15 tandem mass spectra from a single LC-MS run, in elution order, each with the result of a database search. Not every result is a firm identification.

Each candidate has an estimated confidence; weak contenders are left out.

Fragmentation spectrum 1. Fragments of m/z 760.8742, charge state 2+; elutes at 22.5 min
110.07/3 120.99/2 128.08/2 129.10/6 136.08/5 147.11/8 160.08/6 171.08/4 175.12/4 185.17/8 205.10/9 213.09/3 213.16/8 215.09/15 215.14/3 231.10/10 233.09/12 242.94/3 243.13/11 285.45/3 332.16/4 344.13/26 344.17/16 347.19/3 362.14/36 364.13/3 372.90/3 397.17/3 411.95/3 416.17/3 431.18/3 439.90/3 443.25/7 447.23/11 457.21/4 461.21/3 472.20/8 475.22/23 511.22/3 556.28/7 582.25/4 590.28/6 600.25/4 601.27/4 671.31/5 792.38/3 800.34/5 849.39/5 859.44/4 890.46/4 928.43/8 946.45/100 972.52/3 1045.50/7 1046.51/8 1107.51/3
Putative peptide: MTELVPGTTDGAAEK as its M+1 isotope [0.99]
Mods: none | Molecular formula: C63H106N16O25S | Theoretical neutral mass: 1518.7236 Da
Fragment ions: y10 946.45, b3 362.14, b3-H2O 344.13, b4 475.22, b2-H2O 215.09, b2 233.09, a4 447.23, EL internal 243.13, TE internal 231.10, a2 205.10, LV internal 213.16, y1 147.11, PGTTD internal 472.20, LV-CO internal 185.17, y10-H2O 928.43, b10 1045.50, TELV internal 443.25, b5-H2O 556.28, y6 590.28, y1-H2O 129.10, y9 849.39, b4-H2O 457.21, y3 347.19, EL-CO internal 215.14, y8 792.38, TE-H2O internal 213.09

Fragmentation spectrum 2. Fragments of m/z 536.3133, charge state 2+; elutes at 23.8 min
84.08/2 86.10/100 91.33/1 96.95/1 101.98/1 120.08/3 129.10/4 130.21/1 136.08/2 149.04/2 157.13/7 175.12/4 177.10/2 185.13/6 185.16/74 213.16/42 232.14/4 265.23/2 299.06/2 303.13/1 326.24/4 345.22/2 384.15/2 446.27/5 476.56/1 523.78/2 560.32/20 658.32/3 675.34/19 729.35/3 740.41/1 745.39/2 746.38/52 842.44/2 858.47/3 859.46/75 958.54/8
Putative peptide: IVIAN(+0.98)NTIGR [0.98]
Mods: deamidation on N5 | Molecular formula: C46H82N14O15 | Theoretical neutral mass: 1070.6084 Da
Fragment ions: immonium L/I 86.10, y8 859.46, a2 185.16, y7 746.38, b2 213.16, y5 560.32, y6 675.34, y9 958.54, IA-CO internal 157.13, IA internal 185.13, y4 446.27, y2 232.14, y1 175.12, b3 326.24, y6-NH3 658.32, y7-NH3 729.35, y8-NH3 842.44

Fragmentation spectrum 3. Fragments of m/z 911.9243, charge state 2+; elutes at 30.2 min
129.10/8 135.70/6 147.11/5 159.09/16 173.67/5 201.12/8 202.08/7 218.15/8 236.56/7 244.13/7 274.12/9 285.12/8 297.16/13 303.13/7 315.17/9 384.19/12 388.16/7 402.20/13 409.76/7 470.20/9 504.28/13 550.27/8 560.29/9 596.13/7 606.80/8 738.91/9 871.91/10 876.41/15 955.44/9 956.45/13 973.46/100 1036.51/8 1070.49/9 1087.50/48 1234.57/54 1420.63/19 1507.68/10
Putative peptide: VTNSWFNPNEETNAAK as its M+1 isotope [0.99]
Mods: none | Molecular formula: C79H116N22O28 | Theoretical neutral mass: 1820.8329 Da
Fragment ions: y9 973.46, y11 1234.57, y10 1087.50, immonium W 159.09, y8 876.41, y5 504.28, b3-H2O 297.16, y9-H2O isotope 956.45, b4 402.20, b4-H2O 384.19, y13 1507.68, b3 315.17, y9-H2O 955.44, SW internal 274.12, y2 218.15, y1-H2O 129.10, b2 201.12, TNS-H2O internal 285.12, NSW internal 388.16, TNS internal 303.13, NS internal 202.08, y1 147.11

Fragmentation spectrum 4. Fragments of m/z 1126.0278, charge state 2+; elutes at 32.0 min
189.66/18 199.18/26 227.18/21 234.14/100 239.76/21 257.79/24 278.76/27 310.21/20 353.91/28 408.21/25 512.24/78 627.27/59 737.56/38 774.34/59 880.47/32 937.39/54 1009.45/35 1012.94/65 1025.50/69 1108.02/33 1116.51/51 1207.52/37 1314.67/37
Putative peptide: IIGDHTDKYAQAYFDYDSK as its M+1 isotope [0.85]
Mods: none | Molecular formula: C102H144N24O34 | Theoretical neutral mass: 2249.0277 Da
Fragment ions: y2 234.14, y4 512.24, b9-H2O 1025.50, y6 774.34, y5 627.27, y7 937.39, precursor-H2O++ 1116.51, y10 1207.52, b8 880.47, a2 199.18, b2 227.18

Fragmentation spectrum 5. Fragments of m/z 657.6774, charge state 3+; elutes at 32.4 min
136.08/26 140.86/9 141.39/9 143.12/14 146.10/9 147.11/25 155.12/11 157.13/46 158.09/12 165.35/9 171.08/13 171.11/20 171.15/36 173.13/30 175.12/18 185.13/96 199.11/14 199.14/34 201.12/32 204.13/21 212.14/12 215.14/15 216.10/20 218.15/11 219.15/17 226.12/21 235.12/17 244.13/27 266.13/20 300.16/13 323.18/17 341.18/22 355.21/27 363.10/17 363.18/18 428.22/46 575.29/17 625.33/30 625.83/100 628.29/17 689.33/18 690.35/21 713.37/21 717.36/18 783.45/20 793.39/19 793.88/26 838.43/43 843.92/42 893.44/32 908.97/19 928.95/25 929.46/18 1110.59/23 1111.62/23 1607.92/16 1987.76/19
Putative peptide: IAVTC(+57.02)SDLDNVDKIAHAK as its M+1 isotope [0.99]
Mods: carbamidomethylation on C5 | Molecular formula: C83H140N24O29S | Theoretical neutral mass: 1968.9939 Da
Fragment ions: b2 185.13, a2 157.13, y15++ 843.92, y16++ 893.44, y2-NH3 201.12, y3 355.21, y17++ 928.95, y1 147.11, y10 1110.59, y13++ 713.37, y14++ 793.39, C(+57.02)SD internal 363.10, y2 218.15

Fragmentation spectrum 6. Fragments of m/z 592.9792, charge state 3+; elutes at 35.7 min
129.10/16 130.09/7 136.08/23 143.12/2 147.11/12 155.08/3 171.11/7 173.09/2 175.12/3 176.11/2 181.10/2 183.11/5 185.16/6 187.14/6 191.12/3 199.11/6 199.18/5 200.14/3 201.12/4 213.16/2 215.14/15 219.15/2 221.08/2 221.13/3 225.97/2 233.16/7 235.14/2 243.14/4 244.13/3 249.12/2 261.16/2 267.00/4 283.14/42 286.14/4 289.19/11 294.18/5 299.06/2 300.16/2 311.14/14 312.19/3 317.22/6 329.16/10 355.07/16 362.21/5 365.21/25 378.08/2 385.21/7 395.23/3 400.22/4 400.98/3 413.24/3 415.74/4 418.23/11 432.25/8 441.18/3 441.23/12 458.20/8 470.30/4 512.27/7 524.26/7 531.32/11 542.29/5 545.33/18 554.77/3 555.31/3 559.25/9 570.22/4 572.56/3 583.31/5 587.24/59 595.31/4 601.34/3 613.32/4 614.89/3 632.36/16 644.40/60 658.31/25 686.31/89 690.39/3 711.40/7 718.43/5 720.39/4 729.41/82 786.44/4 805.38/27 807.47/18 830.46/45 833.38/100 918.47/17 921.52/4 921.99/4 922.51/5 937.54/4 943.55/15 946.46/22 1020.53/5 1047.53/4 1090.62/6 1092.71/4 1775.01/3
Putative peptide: RGDEEVFITPTLEAAK as its M+1 isotope [0.99]
Mods: none | Molecular formula: C78H126N20O27 | Theoretical neutral mass: 1774.9101 Da
Fragment ions: b7 833.38, b6 686.31, y7 729.41, b5 587.24, y8 830.46, a7 805.38, a6 658.31, y7++ 365.21, b8 946.46, a8 918.47, y6 632.36, y1-H2O 129.10, IT internal 215.14, y9 943.55, y1 147.11, PTLE internal 441.23, y3 289.19, y4 418.23, y5 531.32, b3 329.16, a5 559.25, b4 458.20, b9++ 524.26, y7-H2O 711.40, FI-CO internal 233.16, PTLEA internal 512.27, LEAA internal 385.21, TP-CO internal 171.11, y1-NH3 130.09, IT-CO internal 187.14, TP internal 199.11, y10 1090.62, ITP-H2O internal 294.18, FIT internal 362.21, PTLEAA internal 583.31, b5-NH3 570.22, y2-NH3 201.12, y4-H2O 400.22, y8++ 415.74, LE internal 243.14, ITPT internal 413.24, ITP internal 312.19, y2-H2O 200.14, TPT internal 300.16, TP-H2O internal 181.10, FI internal 261.16

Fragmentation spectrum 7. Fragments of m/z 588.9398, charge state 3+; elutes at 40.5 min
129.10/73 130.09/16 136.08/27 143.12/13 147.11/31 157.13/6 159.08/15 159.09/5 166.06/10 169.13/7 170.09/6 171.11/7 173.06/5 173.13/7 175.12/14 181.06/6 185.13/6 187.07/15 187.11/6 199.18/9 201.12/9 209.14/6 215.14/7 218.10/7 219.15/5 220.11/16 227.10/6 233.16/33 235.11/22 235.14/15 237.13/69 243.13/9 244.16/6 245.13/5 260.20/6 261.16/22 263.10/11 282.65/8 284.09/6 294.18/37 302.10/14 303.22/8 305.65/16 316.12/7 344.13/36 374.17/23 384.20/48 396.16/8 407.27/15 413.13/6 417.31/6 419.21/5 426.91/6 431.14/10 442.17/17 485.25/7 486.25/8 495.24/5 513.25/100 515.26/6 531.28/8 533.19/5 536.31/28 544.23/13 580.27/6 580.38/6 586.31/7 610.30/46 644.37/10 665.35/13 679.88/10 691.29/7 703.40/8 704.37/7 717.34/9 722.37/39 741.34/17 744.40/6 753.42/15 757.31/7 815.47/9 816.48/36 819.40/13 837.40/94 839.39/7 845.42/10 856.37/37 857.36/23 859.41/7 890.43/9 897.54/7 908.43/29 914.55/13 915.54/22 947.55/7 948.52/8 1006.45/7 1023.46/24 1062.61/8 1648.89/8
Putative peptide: VHFEPMDAN(+0.98)GEELFK as its M+1 isotope [0.90]
Mods: deamidation on N9 | Molecular formula: C79H114N18O26S | Theoretical neutral mass: 1762.7872 Da
Fragment ions: b4 513.25, y7 837.40, y1-H2O 129.10, b2 237.13, b3 384.20, b5 610.30, y6 722.37, y2 294.18, b7 856.37, PMD internal 344.13, LF-CO internal 233.16, y1 147.11, y8 908.43, y4 536.31, y9 1023.46, FEP internal 374.17, LF internal 261.16, b6 741.34, b5++ 305.65, y1-NH3 130.09, y3 407.27, DA-CO internal 159.08, DA internal 187.07, DAN(+0.98) internal 302.10, y5 665.35, N(+0.98)GEE internal 431.14, EL internal 243.13, y8-H2O 890.43, a4 485.25, GEE internal 316.12, EL-CO internal 215.14, a2 209.14, EP internal 227.10, b4-H2O 495.24, N(+0.98)G internal 173.06

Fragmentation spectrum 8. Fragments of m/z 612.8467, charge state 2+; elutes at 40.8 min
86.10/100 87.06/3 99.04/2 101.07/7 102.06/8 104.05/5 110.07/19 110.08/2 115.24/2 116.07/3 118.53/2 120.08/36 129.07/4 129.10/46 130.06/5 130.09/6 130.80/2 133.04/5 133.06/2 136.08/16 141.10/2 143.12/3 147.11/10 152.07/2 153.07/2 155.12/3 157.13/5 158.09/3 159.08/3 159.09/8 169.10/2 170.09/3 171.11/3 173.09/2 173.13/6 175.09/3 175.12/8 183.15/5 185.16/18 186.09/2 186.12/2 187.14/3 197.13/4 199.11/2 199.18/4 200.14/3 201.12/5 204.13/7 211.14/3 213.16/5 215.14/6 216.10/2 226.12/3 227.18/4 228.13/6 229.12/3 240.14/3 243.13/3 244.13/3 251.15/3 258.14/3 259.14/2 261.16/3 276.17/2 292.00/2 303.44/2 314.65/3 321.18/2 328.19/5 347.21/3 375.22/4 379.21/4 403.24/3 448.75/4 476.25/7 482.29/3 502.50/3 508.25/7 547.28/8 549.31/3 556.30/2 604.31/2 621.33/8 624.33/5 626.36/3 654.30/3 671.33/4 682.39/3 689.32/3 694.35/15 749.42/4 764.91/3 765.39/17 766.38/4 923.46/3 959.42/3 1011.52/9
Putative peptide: LVDFKIEFGR as its M+1 isotope [0.85]
Mods: none | Molecular formula: C58H90N14O15 | Theoretical neutral mass: 1222.6710 Da
Fragment ions: immonium L/I 86.10, immonium F 120.08, a2 185.16, y8 1011.52, y1 175.12, immonium E 102.06, y9-NH3++ 547.28, y5 621.33, y4 508.25, b2 213.16, b3 328.19, y6 749.42, y3 379.21, y6++ 375.22, y7++ 448.75, y1-NH3 158.09, y5-NH3 604.31

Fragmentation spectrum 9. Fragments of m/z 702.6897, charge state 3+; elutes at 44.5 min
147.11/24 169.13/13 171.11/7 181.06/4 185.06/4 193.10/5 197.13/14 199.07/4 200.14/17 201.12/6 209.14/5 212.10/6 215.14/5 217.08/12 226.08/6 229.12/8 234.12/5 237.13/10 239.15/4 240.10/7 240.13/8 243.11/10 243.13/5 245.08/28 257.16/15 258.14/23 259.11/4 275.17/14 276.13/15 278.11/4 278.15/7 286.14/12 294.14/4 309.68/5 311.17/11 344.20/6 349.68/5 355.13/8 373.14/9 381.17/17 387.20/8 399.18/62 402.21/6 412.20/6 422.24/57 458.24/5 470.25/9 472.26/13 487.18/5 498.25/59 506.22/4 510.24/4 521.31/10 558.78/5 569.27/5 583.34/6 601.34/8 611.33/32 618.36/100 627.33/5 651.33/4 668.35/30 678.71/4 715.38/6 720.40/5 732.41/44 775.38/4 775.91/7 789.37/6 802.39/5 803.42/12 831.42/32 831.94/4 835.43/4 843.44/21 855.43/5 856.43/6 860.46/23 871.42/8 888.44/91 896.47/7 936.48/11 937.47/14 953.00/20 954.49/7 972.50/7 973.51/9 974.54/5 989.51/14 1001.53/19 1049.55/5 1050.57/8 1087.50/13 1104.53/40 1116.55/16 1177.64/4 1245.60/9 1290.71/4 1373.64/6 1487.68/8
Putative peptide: NFHVLGYGIDEQNPVFQK as its M+1 isotope [0.99]
Mods: none | Molecular formula: C97H141N25O28 | Theoretical neutral mass: 2104.0378 Da
Fragment ions: y5 618.36, b8 888.44, b3 399.18, b4 498.25, y3 422.24, y6 732.41, y9 1104.53, b5 611.33, b7 831.42, b6 668.35, DE internal 245.08, y1 147.11, y7 860.46, y2-NH3 258.14, y7-NH3 843.44, b9 1001.53, b3-H2O 381.17, b10 1116.55, FQ internal 276.13, y2-H2O 257.16, PV internal 197.13, y2 275.17, y8 989.51, PV-CO internal 169.13, PVFQ internal 472.26, y9-NH3 1087.50, GID internal 286.14, DE-CO internal 217.08, a7 803.42, NPV internal 311.17, HV internal 237.13, y4 521.31, QN internal 243.11, DEQ internal 373.14, b11 1245.60, a4 470.25, DEQ-H2O internal 355.13, b13 1487.68, y5-NH3 601.34, ID internal 229.12, LG internal 171.11, y6-NH3 715.38, PVF internal 344.20, b12 1373.64, ID-CO internal 201.12, a5 583.34, NP internal 212.10, b10++ 558.78, HV-CO internal 209.14, DEQN internal 487.18, a2 234.12, y5++ 309.68, NPVF internal 458.24, GYG internal 278.11, b6-NH3 651.33

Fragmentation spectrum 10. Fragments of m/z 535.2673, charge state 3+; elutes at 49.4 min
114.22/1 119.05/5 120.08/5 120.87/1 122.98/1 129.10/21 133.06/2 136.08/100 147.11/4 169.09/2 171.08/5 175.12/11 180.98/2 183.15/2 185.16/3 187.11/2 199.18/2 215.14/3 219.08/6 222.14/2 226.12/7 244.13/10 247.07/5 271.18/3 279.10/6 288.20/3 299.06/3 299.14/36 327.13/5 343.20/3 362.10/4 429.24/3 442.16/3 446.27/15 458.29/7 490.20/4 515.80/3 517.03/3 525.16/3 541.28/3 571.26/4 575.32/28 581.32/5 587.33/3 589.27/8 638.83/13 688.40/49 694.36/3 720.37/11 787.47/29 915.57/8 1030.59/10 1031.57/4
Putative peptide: YYDMDKVIESALR as its M+1 isotope [0.99]
Mods: none | Molecular formula: C71H111N17O23S | Theoretical neutral mass: 1601.7759 Da
Fragment ions: immonium Y 136.08, y6 688.40, a2 299.14, y7 787.47, y5 575.32, y4 446.27, y11++ 638.83, y12++ 720.37, y1 175.12, y9 1030.59, DK internal 244.13, y8 915.57, y8++ 458.29, DM-CO internal 219.08, YD internal 279.10, y10++ 581.32, DM internal 247.07, b2 327.13, DMD internal 362.10, DMDK internal 490.20, b3 442.16, y9++ 515.80, YDMD internal 525.16, y4-NH3 429.24, DKV internal 343.20, y2-NH3 271.18, y2 288.20

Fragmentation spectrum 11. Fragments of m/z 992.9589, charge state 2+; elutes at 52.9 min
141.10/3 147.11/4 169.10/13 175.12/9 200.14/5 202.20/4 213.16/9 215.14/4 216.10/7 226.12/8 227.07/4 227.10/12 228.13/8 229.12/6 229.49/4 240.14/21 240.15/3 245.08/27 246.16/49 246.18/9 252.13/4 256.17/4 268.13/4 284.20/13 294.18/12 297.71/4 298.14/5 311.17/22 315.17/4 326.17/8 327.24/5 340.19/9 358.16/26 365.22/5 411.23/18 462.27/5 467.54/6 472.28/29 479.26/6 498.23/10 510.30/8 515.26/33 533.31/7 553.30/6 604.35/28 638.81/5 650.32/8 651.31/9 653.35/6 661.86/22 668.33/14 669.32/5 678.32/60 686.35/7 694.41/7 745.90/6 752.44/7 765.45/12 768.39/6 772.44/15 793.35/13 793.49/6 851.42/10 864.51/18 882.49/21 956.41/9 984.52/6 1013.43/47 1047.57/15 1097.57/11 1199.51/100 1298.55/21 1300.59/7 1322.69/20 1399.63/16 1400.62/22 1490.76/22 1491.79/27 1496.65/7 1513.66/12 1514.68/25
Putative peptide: EDLLNTVWGYDYPGDAR as its M+1 isotope [0.99]
Mods: none | Molecular formula: C89H126N22O30 | Theoretical neutral mass: 1982.9010 Da
Fragment ions: y10 1199.51, y6 678.32, y2 246.16, y9 1013.43, y5 515.26, b2 245.08, b3 358.16, y12 1399.63, b6-H2O 668.33, y7 793.35, y13 1513.66, y5-NH3 498.23, y8 956.41, y1 175.12, LN internal 228.13, NT internal 216.10, y13-NH3 1496.65, DL internal 229.12, LN-CO internal 200.14, NTV internal 315.17, b2-H2O 227.07

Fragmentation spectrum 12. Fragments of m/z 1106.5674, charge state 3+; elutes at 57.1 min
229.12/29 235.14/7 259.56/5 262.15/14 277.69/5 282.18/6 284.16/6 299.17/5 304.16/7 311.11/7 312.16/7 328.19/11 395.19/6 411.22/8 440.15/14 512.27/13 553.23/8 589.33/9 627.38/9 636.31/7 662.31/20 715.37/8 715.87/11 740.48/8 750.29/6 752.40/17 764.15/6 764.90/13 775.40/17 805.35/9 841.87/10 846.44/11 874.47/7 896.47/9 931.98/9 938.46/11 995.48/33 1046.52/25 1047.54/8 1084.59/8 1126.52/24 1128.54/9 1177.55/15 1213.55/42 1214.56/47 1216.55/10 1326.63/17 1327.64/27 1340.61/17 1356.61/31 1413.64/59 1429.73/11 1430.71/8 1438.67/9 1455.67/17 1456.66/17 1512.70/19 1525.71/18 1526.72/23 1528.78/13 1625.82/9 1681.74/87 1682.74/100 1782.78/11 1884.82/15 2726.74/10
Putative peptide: KKDLAAIAM(+15.99)SYGYVYVAQISMGADYNQTVK as its M+3 isotope [0.75]; KKDLAAIAM(+15.99)SYGYVYVAQ(+0.98)ISMGADYNQTVK as its M+2 isotope [0.15]
Fragment ions (top candidate): y11 isotope 1214.56, y11 1213.55, y9 995.48, y12 isotope 1327.64, y10 1126.52, b28-NH3++ 1526.72, y14 1525.71, y6 752.40, y12 1326.63, y8 938.46, b6 627.38, y5 589.33, b7 740.48

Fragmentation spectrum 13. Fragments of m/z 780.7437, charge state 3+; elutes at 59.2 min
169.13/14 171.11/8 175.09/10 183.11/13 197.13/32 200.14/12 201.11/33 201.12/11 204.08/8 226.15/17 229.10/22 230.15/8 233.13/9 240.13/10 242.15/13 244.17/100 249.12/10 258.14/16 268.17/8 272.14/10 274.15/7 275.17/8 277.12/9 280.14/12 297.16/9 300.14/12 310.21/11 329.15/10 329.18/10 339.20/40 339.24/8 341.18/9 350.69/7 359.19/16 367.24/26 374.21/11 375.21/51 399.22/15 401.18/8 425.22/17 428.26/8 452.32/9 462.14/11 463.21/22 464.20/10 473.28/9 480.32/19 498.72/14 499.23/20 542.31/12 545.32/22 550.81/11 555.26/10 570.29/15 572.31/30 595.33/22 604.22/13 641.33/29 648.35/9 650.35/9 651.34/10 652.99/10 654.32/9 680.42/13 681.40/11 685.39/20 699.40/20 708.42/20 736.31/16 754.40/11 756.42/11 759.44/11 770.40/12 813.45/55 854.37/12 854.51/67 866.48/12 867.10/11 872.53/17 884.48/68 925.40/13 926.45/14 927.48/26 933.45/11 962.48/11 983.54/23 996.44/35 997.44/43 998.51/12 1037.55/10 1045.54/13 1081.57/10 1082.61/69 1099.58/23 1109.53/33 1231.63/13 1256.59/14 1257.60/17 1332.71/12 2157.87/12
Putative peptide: AAHLPGM(+15.99)C(+57.02)AALFPMPVIGIPMK as its M+2 isotope [0.55]; AAHLP(+15.99)GMC(+57.02)AALFPMPVIGIPMK as its M+2 isotope [0.30]
Fragment ions (top candidate): y10 1082.61, y8 854.51, y3 375.21, b10 isotope 997.44, b10 996.44, b11 1109.53, PVIG internal 367.24, y5 545.32, b9++ 463.21, PMPVIG internal 595.33, b10++ isotope 499.23, PVIGI internal 480.32, PMPV internal 425.22, b12 isotope 1257.60, b12 1256.59, b10++ 498.72, PGM(+15.99)C(+57.02)AA internal 604.22, b9 925.40, b8 854.37, b3 280.14, PVI internal 310.21, PGM(+15.99)C(+57.02) internal 462.14, b11++ 555.26, LPG internal 268.17, b6++ 274.15

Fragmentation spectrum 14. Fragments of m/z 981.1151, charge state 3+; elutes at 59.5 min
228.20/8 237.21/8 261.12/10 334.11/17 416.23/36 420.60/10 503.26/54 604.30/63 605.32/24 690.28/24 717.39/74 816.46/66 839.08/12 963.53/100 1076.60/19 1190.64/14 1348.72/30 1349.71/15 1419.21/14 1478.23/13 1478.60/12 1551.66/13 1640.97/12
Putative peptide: GEM(+15.99)ENLC(+57.02)TYAENYGTNLFVLTSPSGR as its M+2 isotope [0.85]
Mods: oxidation on M3 and carbamidomethylation on C7 | Molecular formula: C125H191N33O45S2 | Theoretical neutral mass: 2938.3113 Da
Fragment ions: y9 963.53, y7 717.39, y8 816.46, y6 604.30, y5 503.26, y4 416.23, y13 1348.72, b6 690.28, y10 1076.60, b3 334.11, y11 1190.64

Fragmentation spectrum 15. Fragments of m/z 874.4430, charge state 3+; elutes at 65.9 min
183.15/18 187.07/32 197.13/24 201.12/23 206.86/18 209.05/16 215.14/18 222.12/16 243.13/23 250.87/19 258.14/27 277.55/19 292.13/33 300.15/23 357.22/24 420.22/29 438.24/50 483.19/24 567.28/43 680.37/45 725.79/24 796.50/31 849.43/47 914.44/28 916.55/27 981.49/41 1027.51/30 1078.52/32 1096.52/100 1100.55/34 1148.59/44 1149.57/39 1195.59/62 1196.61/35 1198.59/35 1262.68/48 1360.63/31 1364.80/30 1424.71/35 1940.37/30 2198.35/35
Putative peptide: EGIYESLLKDIYVDDSVLEYQK as its M+2 isotope [0.90]
Mods: none | Molecular formula: C119H183N25O41 | Theoretical neutral mass: 2618.3003 Da
Fragment ions: y9 1096.52, y10 1195.59, y3 438.24, y7-NH3 849.43, y5 680.37, b10 1148.59, y4 567.28, y8 981.49, b12 1424.71, YQ internal 292.13, y9-H2O 1078.52, b2 187.07, y3-H2O 420.22, y2-NH3 258.14, LKD internal 357.22, b3 300.15, SL internal 201.12

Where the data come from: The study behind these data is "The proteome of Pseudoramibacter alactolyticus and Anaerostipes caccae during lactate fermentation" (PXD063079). Species in the dataset: Anaerostipes caccae and Pseudoramibacter alactolyticus. Sample details: material: cells; time: mid-exponential phase. Peptides were generated by digestion with trypsin. The fragmentation method was HCD, and the measurements were made on Q Exactive.